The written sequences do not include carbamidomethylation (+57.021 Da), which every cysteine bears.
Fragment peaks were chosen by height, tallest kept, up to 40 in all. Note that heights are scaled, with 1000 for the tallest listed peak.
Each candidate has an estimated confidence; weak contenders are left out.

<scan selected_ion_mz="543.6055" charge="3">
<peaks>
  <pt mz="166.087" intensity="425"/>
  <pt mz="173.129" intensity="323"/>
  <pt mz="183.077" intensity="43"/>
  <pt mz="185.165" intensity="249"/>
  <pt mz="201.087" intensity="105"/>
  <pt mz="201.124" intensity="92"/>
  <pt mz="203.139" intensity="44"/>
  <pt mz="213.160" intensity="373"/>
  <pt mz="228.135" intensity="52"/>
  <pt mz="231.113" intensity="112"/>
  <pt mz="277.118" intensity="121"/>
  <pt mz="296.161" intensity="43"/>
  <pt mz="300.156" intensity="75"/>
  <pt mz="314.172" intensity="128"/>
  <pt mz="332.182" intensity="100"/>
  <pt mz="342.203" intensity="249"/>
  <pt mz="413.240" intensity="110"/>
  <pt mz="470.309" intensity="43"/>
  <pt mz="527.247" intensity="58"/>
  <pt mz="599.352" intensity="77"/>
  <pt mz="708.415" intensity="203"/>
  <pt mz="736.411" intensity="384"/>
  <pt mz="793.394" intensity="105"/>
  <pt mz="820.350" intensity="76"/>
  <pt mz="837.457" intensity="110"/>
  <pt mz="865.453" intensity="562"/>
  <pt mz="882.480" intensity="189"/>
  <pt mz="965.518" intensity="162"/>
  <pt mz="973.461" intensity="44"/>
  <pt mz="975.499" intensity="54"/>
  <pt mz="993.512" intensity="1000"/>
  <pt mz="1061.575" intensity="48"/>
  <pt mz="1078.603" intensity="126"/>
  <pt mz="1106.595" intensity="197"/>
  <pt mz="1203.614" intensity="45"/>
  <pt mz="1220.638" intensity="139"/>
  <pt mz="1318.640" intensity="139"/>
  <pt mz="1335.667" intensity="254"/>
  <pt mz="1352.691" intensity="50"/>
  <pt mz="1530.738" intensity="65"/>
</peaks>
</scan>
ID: SIIREHEQLNDQF
Estimated confidence: confident, 99%
Mods: none; Formula: C70H109N21O24; Theoretical neutral mass: 1627.7954 Da; Error: -0.5 ppm; Bond coverage: 10 of 12; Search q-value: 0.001; Source protein: GH18 domain-containing protein (chil-10, Q18607); Position in protein: 38-50; Protein's organism: Caenorhabditis elegans; Observed mass: 1627.795 Da
Matched peaks:
993.51: b8
865.45: b7
166.09: y1
736.41: b6
173.13: a2
1335.67: b11
708.42: a6
1106.60: b9
965.52: a8
1220.64: b10
1318.64: b11-NH3
1078.60: a9
277.12: y2-NH3
837.46: a7
201.12: b2
599.35: b5
975.50: b8-H2O
228.14: internal LN
1203.61: b10-NH3
470.31: b4

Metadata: Species sampled: Caenorhabditis elegans. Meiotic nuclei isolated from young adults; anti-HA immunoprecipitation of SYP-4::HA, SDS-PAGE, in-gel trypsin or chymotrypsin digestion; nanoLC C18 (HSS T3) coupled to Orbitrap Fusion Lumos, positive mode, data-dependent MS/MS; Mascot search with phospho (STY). Conditions of this sample: strain: syp-4::ha(ie29); gfp::cosa-1(meIs8); genotype: HA-tagged SYP-4, GFP-tagged COSA-1; material: meiotic nuclei from germline; time: young adult (48 hours after L1); medium: peptone-enriched nematode growth medium with E. coli OP50; treatment: bait: anti-HA antibody (SYP-4::HA); extract: anti-HA immunoprecipitation, in-gel digestion. The proteins underwent chymotrypsin digestion.